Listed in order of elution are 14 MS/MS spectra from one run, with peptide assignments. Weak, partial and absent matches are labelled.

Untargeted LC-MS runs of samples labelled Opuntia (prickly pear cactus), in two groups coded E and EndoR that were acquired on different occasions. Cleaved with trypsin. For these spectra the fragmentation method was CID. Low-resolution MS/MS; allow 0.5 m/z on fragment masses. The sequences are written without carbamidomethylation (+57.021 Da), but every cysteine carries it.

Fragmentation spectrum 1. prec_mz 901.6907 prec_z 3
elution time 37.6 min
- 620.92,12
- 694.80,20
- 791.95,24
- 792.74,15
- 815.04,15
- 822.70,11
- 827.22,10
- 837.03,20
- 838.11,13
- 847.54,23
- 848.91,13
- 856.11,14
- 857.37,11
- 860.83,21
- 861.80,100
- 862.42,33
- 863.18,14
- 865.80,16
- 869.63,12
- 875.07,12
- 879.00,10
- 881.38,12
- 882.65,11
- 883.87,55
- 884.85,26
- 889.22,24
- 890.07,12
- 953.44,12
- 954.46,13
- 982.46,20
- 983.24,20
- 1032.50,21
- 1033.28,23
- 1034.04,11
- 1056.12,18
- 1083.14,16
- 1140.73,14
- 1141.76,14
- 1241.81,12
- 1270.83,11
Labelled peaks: 953.44 is b20 2+, 1033.28 is y22 2+, 1270.83 is y27 2+
Proposed peptides:
1. YGSDDTTGGGYGTTEYGSGGGYGSTEGK and a sodium ion in place of a proton (+21.982 Da), position not fixed by the fragments, probability 40%

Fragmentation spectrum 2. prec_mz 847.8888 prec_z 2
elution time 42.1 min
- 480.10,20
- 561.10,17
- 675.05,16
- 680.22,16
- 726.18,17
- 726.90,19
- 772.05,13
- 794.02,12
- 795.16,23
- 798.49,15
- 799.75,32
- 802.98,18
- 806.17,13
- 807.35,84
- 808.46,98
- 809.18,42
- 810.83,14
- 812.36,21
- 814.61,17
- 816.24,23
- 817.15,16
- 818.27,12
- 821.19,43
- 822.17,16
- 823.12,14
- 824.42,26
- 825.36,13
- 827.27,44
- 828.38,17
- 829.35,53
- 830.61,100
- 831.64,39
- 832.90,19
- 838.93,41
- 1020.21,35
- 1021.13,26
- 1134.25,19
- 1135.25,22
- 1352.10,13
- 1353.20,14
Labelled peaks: 480.10 is y4, 561.10 is y5-H2O, 675.05 is b6, 680.22 is y6, 726.90 is y13 2+, 772.05 is b7, 794.02 is y7, 838.93 is precursor-H2O 2+, 1020.21 is y9, 1021.13 is y9 isotope, 1135.25 is y10, 1353.20 is y12
Proposed peptides:
1. NQVAM(+15.99)N(+0.98)PENTVFDAK, probability 25%
2. N(+0.98)QVAM(+15.99)NPENTVFDAK, probability 25%
3. NQ(+0.98)VAM(+15.99)NPENTVFDAK, probability 10%

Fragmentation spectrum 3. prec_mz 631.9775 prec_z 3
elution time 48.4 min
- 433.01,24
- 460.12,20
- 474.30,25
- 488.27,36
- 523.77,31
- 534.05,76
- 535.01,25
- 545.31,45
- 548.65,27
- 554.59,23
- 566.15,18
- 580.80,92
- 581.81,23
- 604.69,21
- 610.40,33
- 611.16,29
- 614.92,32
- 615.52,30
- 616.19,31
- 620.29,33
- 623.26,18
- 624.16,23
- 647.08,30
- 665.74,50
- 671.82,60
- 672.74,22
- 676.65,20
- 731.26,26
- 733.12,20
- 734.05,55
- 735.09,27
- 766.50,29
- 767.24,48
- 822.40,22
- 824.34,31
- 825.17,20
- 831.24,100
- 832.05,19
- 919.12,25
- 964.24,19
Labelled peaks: 433.01 is y4, 460.12 is y9 2+, 488.27 is b8 2+, 534.05 is y5, 535.01 is y5 isotope, 545.31 is b9 2+, 580.80 is b10 2+, 624.16 is b11 2+, 647.08 is y6, 731.26 is b13 2+, 734.05 is y7, 735.09 is y7 isotope, 824.34 is y15 2+, 919.12 is y9
Proposed peptides:
1. M(+15.99)VYAHFPINASITN(+0.98)GNK, probability 70%
2. M(+15.99)VYAHFPINASITNGN(+0.98)K, probability 15%

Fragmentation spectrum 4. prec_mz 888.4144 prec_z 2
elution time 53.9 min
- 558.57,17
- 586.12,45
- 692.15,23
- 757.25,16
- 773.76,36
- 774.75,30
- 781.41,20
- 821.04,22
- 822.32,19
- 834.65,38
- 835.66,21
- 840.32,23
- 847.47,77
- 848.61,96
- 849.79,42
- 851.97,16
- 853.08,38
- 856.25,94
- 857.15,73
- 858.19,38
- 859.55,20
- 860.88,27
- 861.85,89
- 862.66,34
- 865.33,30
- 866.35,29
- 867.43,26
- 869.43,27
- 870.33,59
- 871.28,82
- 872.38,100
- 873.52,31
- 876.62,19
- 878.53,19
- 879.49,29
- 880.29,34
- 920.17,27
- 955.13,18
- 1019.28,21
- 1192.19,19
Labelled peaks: no ion series assigned
Proposed peptides: no peptide assigned

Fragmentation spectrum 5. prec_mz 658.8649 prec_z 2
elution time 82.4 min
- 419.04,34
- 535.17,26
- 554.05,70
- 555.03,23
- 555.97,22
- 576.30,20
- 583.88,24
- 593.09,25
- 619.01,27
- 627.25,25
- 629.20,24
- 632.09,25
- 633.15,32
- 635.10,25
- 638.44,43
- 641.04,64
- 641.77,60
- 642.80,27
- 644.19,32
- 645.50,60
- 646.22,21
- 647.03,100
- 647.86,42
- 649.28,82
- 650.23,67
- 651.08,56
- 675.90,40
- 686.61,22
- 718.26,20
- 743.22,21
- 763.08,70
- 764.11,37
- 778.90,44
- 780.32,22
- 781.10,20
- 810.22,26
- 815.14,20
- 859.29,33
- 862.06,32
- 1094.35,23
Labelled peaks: 535.17 is y6, 554.05 is b5, 555.03 is b5 isotope, 632.09 is y7-NH3, 649.28 is y7, 763.08 is y8, 764.11 is y8 isotope, 862.06 is y9, 1094.35 is b11
Proposed peptides:
1. LDILVNNAGIAGF, probability 45%

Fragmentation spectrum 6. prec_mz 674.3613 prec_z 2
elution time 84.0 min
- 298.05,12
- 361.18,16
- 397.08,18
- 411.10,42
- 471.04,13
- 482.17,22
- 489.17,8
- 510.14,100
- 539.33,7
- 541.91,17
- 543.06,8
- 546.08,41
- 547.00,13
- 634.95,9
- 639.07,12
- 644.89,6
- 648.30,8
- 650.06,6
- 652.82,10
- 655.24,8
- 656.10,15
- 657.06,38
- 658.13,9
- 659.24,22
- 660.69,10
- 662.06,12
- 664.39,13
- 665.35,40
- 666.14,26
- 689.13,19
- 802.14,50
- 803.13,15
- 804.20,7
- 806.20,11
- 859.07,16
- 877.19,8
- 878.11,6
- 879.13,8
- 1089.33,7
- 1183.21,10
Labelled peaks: 361.18 is y3, 471.04 is b4, 489.17 is y4, 539.33 is y10 2+, 541.91 is b5, 543.06 is b5 isotope, 546.08 is y5, 547.00 is y5 isotope, 659.24 is y6, 665.35 is precursor-H2O 2+, 689.13 is b6, 802.14 is b7, 803.13 is b7 isotope, 806.20 is y7, 859.07 is b8, 877.19 is y8
Proposed peptides:
1. (+27.99)-EIAEAFLGQTIK, probability 90%

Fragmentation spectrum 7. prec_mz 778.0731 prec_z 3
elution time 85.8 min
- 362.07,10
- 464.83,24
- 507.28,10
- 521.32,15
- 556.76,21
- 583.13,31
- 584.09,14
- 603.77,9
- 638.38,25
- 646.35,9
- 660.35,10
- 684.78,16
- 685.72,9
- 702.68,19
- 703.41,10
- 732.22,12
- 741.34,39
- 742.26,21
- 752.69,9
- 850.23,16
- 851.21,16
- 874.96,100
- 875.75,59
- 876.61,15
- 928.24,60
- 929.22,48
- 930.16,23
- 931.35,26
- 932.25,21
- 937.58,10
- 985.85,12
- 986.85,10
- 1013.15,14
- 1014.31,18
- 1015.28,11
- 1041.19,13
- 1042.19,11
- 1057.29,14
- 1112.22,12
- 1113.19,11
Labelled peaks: 362.07 is y4, 464.83 is y9 2+ or b8 2+, 556.76 is b10 2+, 638.38 is b11 2+, 646.35 is y12 2+, 702.68 is y13 2+ or b12 2+, 732.22 is y7, 752.69 is y14 2+, 928.24 is y9 or b8, 985.85 is b17 2+, 1014.31 is b18 2+, 1041.19 is b9, 1042.19 is b9 isotope, 1057.29 is y10, 1112.22 is b10
Proposed peptides:
1. (+27.99)-VTNWSNVVIAYEPVWAIGTGK, probability 30%

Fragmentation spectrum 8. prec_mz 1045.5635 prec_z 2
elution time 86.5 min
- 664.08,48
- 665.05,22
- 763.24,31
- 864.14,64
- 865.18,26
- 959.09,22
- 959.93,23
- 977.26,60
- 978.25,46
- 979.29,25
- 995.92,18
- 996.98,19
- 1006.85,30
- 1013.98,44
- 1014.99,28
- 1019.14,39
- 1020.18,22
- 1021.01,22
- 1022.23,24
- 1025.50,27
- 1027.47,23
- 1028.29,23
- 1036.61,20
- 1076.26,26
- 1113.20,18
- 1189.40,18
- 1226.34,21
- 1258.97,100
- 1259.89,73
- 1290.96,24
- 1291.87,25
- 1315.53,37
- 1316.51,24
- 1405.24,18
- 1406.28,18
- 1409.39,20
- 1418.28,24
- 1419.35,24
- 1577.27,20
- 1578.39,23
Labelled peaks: 664.08 is y5, 665.05 is y5 isotope, 763.24 is y6, 864.14 is y7, 865.18 is y7 isotope, 977.26 is y8, 978.25 is y8 isotope, 1036.61 is precursor-H2O 2+, 1076.26 is y9, 1113.20 is b11, 1189.40 is y10, 1226.34 is b12, 1409.39 is b14-NH3
Proposed peptides:
1. LQN(+0.98)GVTATDLVLTVTQM(+15.99)LR, probability 50%

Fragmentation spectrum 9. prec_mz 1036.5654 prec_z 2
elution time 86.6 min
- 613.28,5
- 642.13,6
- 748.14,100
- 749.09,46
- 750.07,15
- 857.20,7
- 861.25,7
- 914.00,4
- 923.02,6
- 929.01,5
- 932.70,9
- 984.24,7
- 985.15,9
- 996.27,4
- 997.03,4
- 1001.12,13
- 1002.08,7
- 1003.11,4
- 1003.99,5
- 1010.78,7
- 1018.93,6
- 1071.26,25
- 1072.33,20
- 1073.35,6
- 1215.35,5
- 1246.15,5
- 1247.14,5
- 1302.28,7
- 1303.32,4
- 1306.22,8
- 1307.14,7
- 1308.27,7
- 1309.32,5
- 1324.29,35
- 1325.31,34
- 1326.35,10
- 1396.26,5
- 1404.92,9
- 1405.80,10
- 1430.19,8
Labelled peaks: 642.13 is b5, 748.14 is y6, 749.09 is y6 isotope, 857.20 is b7, 861.25 is y7, 984.24 is b9-NH3, 1001.12 is b9, 1002.08 is b9 isotope, 1071.26 is y9, 1072.33 is y9 isotope, 1215.35 is y11, 1302.28 is y12, 1303.32 is y12 isotope, 1324.29 is b12, 1325.31 is b12 isotope
Proposed peptides:
1. NLLW(+15.99)VQSGSPLIPLSEFR, probability 35%

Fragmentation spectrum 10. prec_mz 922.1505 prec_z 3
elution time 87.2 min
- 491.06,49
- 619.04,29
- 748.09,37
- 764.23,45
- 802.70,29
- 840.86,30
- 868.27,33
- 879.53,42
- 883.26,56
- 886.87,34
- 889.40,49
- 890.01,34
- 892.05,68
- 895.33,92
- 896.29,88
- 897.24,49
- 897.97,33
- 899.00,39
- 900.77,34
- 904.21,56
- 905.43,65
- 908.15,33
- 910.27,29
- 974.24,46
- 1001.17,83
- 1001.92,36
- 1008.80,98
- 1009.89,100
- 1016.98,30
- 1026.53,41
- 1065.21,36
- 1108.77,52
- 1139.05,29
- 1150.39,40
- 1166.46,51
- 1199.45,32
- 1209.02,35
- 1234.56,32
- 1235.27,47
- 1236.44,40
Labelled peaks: no ion series assigned
Proposed peptides: no confident match

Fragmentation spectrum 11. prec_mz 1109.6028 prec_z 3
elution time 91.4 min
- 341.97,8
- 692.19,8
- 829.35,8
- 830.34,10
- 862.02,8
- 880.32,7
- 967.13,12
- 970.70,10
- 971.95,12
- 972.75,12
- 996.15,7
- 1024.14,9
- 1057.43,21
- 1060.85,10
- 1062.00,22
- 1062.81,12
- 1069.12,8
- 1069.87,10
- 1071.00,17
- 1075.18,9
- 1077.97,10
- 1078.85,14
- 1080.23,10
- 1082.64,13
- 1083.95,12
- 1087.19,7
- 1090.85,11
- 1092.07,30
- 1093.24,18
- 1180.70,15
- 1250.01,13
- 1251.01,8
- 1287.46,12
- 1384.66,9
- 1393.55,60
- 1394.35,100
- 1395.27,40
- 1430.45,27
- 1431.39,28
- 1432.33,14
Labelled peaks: 341.97 is b3, 692.19 is b13 2+, 829.35 is y8, 880.32 is y16 2+, 967.13 is b9, 972.75 is y19 2+, 996.15 is a10, 1024.14 is b10, 1057.43 is y10, 1060.85 is b31 3+, 1062.00 is b21 2+, 1078.85 is y21 2+, 1180.70 is y23 2+, 1250.01 is b24 2+, 1287.46 is y25 2+, 1384.66 is y27-H2O 2+, 1393.55 is y27 2+, 1430.45 is y13, 1431.39 is y13 isotope
Proposed peptides:
1. (+27.99)-ELAAKPDVDGFLVGGASLKPEFIDIINAATVK, probability 35%

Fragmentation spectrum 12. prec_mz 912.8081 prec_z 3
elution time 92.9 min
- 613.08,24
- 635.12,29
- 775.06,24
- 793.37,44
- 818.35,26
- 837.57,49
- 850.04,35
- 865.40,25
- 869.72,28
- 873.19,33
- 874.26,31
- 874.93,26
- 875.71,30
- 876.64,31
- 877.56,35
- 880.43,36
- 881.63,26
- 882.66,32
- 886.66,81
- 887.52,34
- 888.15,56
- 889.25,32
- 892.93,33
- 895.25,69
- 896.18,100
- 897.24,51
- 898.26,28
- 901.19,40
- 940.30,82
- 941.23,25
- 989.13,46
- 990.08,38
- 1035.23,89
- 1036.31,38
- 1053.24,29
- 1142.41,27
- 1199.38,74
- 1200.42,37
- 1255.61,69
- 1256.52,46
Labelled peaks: no ion series assigned
Proposed peptides: unidentified

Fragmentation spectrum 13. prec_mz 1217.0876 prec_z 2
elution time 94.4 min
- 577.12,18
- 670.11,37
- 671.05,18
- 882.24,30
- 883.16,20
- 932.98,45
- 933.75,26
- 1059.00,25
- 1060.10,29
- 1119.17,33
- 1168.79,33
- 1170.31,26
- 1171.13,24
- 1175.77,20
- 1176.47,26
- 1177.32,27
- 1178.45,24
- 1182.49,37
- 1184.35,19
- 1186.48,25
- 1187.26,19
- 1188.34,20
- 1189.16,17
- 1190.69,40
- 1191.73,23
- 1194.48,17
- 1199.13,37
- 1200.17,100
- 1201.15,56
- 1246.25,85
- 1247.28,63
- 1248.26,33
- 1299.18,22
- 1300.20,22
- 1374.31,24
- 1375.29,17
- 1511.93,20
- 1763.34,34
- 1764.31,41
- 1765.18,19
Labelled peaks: 577.12 is y5, 670.11 is b5, 671.05 is b5 isotope, 882.24 is y15 2+, 932.98 is y16 2+, 1059.00 is b8, 1170.31 is b9-NH3, 1171.13 is b9-NH3 isotope, 1246.25 is y11, 1247.28 is y11 isotope, 1374.31 is y12, 1375.29 is y12 isotope
Proposed peptides:
1. (+27.99)-LTYYTPEYQPQDTDILAAFR, probability 35%

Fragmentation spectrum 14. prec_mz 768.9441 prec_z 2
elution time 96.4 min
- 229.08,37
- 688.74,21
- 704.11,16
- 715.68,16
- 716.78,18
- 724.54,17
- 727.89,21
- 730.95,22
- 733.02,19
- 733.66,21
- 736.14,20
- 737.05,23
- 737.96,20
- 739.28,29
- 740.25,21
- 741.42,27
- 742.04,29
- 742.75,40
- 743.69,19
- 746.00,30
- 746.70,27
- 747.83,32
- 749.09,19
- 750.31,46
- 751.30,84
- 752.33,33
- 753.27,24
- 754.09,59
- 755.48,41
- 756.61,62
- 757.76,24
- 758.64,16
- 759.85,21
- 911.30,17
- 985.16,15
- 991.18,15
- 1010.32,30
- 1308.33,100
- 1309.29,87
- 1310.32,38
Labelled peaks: 229.08 is y2, 736.14 is b6-H2O, 737.05 is b6-NH3, 754.09 is b6, 759.85 is precursor-H2O 2+, 911.30 is y9, 985.16 is b9, 1010.32 is y10, 1308.33 is b12
Proposed peptides:
1. NLLWVQSGSPLIPL, probability 30%